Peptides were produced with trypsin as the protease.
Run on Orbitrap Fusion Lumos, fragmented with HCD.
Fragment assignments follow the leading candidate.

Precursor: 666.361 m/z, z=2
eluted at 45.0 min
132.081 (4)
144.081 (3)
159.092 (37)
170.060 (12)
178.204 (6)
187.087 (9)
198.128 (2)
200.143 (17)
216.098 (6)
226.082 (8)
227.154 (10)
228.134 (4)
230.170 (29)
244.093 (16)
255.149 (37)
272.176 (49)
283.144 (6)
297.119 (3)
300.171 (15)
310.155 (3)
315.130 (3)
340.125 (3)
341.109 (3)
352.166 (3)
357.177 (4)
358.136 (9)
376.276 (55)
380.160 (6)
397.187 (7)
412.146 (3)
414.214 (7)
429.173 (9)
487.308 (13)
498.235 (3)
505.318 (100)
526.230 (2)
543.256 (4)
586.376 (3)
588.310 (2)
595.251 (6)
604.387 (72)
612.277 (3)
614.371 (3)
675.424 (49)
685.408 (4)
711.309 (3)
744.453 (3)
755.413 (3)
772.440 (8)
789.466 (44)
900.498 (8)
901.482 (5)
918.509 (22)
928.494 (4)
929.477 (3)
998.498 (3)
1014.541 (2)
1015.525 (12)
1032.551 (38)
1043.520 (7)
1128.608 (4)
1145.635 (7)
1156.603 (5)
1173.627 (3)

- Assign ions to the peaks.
  376.28 = y1; 505.32 = y2; 604.39 = y3; 675.42 = y4; 789.47 = y5; 918.51 = y6; 1032.55 = y7; 1145.64 = y8; 300.17 = b2; 414.21 = b3; 543.26 = b4; 487.31 = y2-H2O; 586.38 = y3-H2O; 772.44 = y5-NH3; 900.50 = y6-H2O; 901.48 = y6-NH3; 1014.54 = y7-H2O; 1015.53 = y7-NH3; 1128.61 = y8-NH3; 397.19 = b3-NH3; 526.23 = b4-NH3; 711.31 = b6-NH3; 272.18 = a2; 216.10 = internal NE-CO; 226.08 = internal NE-H2O; 228.13 = internal LN; 244.09 = internal NE; 297.12 = internal ENA-H2O; 315.13 = internal ENA; 340.13 = internal NEN-H2O; 357.18 = internal LNE; 358.14 = internal NEN; 429.17 = internal NENA; 159.09 = imm W; 230.17 = tag ion

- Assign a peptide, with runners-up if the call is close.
  1) WLNENAVEK(tmt), probability 99%

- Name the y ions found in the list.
  y1, y2, y3, y4, y5, y6, y7 and y8.

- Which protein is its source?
  Adenosylhomocysteinase (Ahcy, P50247), residues 310 to 318 (not unique: other genes encoding it, 3).

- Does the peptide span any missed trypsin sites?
  The peptide contains none.